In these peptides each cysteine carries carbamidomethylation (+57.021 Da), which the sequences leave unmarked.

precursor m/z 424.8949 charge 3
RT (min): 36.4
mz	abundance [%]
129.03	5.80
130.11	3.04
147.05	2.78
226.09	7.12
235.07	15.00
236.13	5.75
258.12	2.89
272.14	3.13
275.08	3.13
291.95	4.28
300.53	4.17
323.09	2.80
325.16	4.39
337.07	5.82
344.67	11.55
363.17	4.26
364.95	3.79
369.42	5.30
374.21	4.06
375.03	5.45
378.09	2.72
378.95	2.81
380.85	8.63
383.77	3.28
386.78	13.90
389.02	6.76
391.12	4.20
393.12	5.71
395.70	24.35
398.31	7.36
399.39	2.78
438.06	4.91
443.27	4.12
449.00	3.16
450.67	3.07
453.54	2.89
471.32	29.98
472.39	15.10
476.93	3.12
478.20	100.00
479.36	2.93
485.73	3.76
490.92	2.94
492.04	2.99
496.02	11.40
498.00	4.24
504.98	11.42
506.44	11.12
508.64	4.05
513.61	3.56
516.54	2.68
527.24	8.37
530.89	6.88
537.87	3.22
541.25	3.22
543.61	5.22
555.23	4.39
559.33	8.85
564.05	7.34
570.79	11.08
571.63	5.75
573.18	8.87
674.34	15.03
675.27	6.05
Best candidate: DRWTDKPVQK
Posterior probability: 99%
PTMs: none
Chemical formula: C56H89N17O17
Theoretical neutral mass: 1271.6622 Da
Precursor mass error: +0.5 ppm
Intensity explained: 16%
Bond coverage: 7 of 9
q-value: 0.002
Protein match: Fatty acid synthase subunit alpha (fas2, Q10289)
Protein positions: 1220-1229
Precursor neutral mass: 1271.663 Da
Order taken from the database: W3-T4, V8-Q9
Peak assignments: 147.05 y1 | 272.14 b2 | 374.21 y3 | 386.78 y9+++ | 471.32 y4 | 559.33 b4 | 674.34 b5 | 675.27 b5 iso1

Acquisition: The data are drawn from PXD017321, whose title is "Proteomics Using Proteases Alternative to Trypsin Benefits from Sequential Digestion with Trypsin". Source species: Schizosaccharomyces pombe OY26. Setup: LTQ Orbitrap Elite, CID. MS2 resolution: low (0.5 m/z tolerance).